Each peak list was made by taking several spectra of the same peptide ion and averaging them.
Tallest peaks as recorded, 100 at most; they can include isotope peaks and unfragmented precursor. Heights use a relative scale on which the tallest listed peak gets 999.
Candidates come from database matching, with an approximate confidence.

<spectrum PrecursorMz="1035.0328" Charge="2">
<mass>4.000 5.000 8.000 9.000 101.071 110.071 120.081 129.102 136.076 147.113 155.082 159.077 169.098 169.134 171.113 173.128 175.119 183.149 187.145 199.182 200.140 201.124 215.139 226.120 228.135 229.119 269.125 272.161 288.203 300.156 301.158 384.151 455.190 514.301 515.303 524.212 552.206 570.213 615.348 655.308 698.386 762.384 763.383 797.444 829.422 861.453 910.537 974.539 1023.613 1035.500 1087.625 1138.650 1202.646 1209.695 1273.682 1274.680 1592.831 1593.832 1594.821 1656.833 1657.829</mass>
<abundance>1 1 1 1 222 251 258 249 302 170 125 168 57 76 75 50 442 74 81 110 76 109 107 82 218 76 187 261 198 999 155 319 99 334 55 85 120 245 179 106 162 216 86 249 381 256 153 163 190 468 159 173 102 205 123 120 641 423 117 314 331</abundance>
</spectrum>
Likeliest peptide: GEILPGNDADLLVM(ox)TPELR [confident]
PTMs: oxidation on M14 | Calculated mass: 2068.0511 Da | Explained intensity: 67% | Protein: Isoaspartyl dipeptidase (iadA, P39377)
Fragment assignments: 300.156 -> b3; 1592.831 -> y15-CH4SO; 175.119 -> y1; 1593.832 -> y15-CH4SO isotope; 514.301 -> y4; 1657.829 -> y15 isotope; 384.151 -> PGND internal; 1656.833 -> y15; 272.161 -> a3; 861.453 -> y7; 797.444 -> y7-CH4SO; 570.213 -> PGNDAD internal; 762.384 -> y6; 1209.695 -> y11-CH4SO; 288.203 -> y2; 1023.613 -> y9-CH4SO; 269.125 -> PGN internal; 615.348 -> y5; 1138.650 -> y10-CH4SO; 159.077 -> a2; 974.539 -> y8; 698.386 -> y6-CH4SO; 1087.625 -> y9; 301.158 -> b3 isotope; 910.537 -> y8-CH4SO; 1273.682 -> y11; 1274.680 -> y11 isotope; 1594.821 -> y15-CH4SO 2nd isotope; 1202.646 -> y10; 455.190 -> PGNDA internal; 763.383 -> y6 isotope; 515.303 -> y4 isotope

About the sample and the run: Organism: Escherichia coli. Fragmentation | HCD.